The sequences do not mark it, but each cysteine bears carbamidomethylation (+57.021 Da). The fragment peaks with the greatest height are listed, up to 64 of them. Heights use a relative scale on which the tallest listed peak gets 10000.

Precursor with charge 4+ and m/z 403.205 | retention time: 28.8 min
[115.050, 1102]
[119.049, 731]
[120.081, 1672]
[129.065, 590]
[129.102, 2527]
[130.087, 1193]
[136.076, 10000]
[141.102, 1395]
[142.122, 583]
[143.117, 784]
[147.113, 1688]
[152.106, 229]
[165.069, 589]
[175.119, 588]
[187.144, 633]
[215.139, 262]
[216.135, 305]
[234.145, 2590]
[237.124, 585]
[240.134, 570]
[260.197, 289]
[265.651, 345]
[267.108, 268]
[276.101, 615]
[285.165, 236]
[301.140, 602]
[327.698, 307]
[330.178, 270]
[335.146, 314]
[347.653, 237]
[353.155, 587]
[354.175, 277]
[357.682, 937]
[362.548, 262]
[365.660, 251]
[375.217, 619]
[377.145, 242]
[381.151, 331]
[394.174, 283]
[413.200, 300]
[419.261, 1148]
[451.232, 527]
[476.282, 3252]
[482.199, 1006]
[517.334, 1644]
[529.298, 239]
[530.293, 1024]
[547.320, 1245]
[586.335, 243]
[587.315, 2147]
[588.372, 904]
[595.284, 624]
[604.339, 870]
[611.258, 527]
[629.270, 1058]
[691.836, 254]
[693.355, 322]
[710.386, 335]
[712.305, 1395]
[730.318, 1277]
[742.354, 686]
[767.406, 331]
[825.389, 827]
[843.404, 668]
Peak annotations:
147.113	y1 +K
234.145	y2 +S
476.282	y3 +K[GG]
604.339	y4 +Q
767.406	y5 +Y
215.139	b2 +LT
595.284	b5 +NHE
742.354	b6 +F
843.404	b7 +T
129.102	y1-H2O
130.087	y1-NH3
216.135	y2-H2O
586.335	y4-H2O
587.315	y4-NH3
825.389	b7-H2O
413.200	b7-H2O++
187.144	a2
267.108	int. HE
330.178	int. K[GG]S
335.146	int. TNH-H2O
353.155	int. TNH
381.151	int. NHE
482.199	int. TNHE
120.081	imm. F
136.076	imm. Y
Leading candidate: LTNHEFTYQK[GG]SK 99%
Calculated mass: 1608.7896 Da; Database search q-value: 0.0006; Protein's organism: Mus musculus; Precursor neutral mass: 1608.791 Da; Stretches of unproven order: L1-T2, N3-E5

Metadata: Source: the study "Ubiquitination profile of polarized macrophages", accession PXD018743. Source species: Mus musculus. Urea lysis, DTT reduction, iodoacetamide alkylation, trypsin digestion, C18 desalting, K-ε-GG antibody enrichment (PTMScan); nanoLC on 30 cm C18 column, Q Exactive Plus data-dependent top 10, positive mode. Sample conditions: material: macrophages; treatment: interleukin-4; extract: K-ε-GG ubiquitin remnant peptide enrichment. Digestion enzyme: trypsin. Spectra were acquired by HCD fragmentation.